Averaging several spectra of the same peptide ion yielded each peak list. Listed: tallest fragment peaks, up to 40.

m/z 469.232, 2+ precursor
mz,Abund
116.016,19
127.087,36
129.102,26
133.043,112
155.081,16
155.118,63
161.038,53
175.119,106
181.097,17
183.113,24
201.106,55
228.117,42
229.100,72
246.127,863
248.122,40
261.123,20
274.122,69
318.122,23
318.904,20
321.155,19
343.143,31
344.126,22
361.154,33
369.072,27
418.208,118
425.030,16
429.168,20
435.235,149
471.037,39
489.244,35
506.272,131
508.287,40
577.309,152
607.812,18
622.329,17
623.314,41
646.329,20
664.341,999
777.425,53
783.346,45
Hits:
- C(cam)ISAAPYR (very strong)
Calculated mass: 936.4487 Da
Matched intensity: 79%
Protein match: Keratin, type II cuticular Hb5 (KRT85, P78386)
Organism: Homo sapiens
Fragment matches: 664.341 is y6; 246.127 is a2; 577.309 is y5; 435.235 is y3; 506.272 is y4; 418.208 is y3-NH3; 133.043 is a1; 175.119 is y1; 274.122 is b2; 777.425 is y7; 489.244 is y4-NH3; 361.154 is b3; 343.143 is b3-H2O; 646.329 is y6-H2O; 261.123 is PY internal; 321.155 is y2-NH3

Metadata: Biological source: Homo sapiens. Fragmentation was carried out by HCD.